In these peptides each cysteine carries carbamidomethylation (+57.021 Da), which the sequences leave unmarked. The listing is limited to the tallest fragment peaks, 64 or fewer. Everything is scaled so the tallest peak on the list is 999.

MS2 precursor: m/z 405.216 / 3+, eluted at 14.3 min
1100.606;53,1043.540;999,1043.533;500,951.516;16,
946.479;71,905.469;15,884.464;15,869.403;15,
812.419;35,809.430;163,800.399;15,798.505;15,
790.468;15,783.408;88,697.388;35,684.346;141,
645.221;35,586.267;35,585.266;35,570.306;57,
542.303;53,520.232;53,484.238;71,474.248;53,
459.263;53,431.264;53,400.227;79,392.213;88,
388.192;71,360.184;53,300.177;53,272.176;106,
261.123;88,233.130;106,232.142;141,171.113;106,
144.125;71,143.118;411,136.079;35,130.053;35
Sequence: GIPYVVTHDGR
Conf.: 99%
Modifications: none | Monoisotopic mass: 1212.6251 Da | Share of listed intensity explained: 43% | Cleavages seen: 7 of 10 | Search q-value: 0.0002 | Residues the ladder does not order: G1-I2, H8-D9, G10-R11
Matched peaks: 136.08 -> immonium Y, 143.12 -> a2, 171.11 -> b2, 232.14 -> y2, 392.21 -> y7++, 459.26 -> int(PYVV), 484.24 -> y4, 570.31 -> y10-NH3++, 585.27 -> y5, 684.35 -> y6, 783.41 -> y7, 946.48 -> y8, 1043.53 -> y9

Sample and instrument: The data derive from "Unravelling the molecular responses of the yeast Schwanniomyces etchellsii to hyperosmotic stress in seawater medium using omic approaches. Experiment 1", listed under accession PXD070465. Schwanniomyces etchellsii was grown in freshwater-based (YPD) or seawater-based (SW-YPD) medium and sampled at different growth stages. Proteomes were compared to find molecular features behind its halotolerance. Experimental condition: organism: Schwanniomyces etchellsii; strain: CECT 11406; material: yeast cells. Digested with trypsin. Instrument: TripleTOF 6600+.